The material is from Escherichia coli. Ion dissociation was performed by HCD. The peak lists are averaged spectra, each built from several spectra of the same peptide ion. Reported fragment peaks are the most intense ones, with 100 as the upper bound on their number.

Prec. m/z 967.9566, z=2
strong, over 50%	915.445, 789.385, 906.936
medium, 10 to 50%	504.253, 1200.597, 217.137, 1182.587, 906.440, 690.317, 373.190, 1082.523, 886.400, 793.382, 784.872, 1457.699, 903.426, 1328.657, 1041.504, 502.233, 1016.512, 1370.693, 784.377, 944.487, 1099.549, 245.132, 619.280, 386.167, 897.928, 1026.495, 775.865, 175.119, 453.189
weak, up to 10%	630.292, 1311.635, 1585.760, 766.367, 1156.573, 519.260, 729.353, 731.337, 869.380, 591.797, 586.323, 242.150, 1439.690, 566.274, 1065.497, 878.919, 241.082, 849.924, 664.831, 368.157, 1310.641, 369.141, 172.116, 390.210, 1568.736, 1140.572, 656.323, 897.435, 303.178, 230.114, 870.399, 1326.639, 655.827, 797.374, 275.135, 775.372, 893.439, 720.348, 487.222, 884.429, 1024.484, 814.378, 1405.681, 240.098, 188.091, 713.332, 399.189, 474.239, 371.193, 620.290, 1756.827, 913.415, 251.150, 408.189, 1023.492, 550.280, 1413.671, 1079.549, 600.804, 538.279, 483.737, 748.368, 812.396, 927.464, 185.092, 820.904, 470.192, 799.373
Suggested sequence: MIQEQT[Carbamidomethyl]MLNVADNSGAR
Posterior probability: 0.99
Mods: carbamidomethylation on T6; Calculated monoisotopic mass: 1933.8986 Da; Bond coverage: 13 of 16; Source protein: Large ribosomal subunit protein uL14 (rplN, P0ADY3); Protein's organism: Escherichia coli
Peak annotations:
175.119	y1
217.137	a2
245.132	b2
303.178	y3
368.157	internal QEQ-H2O
371.193	internal IQE
373.190	b3
386.167	internal QEQ
390.210	y4
474.239	a4
487.222	y5-NH3
502.233	b4
504.253	y5
619.280	y6
620.290	y6 M+1
630.292	b5
690.317	y7
789.385	y8
886.400	y9-NH3
893.439	y16-H2O++
903.426	y9
1016.512	y10